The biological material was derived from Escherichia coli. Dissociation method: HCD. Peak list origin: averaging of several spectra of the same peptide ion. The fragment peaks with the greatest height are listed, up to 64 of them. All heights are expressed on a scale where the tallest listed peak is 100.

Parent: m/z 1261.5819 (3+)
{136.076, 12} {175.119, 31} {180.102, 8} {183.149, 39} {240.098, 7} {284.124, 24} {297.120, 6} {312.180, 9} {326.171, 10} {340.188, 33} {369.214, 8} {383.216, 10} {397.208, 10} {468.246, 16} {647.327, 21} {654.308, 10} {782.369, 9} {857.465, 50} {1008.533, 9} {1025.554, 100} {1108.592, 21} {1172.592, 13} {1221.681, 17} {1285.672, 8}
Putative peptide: ADPLEQGAGDQGLM[Oxidation]FGYATN[Deamidated]ETDVLM[Oxidation]PAPITYAHR (90%)
PTMs: oxidation on M14, deamidation on N20 and oxidation on M26
Formula: C164H248N42O57S2
Matched intensity: 88%
Protein match: S-adenosylmethionine synthase (metK, P0A817)
Location: 110-144
Species: Escherichia coli
Residues the ladder does not order: A1-P3, E5-Q6, G7-A8, G9-V24, P27-A28, P29-I30, T31-Y32
Ion assignments:
136.076,Imm-Y
175.119,y1
284.124,b3
312.180,y2
326.171,int. DPL
340.188,int. PLE
369.214,a4
383.216,y3
397.208,b4
468.246,int. PLEQ
647.327,y5
654.308,b6
782.369,b8
857.465,y7
1008.533,y9-NH3
1025.554,y9
1108.592,y10-CH4SO
1172.592,y10
1221.681,y11-CH4SO
1285.672,y11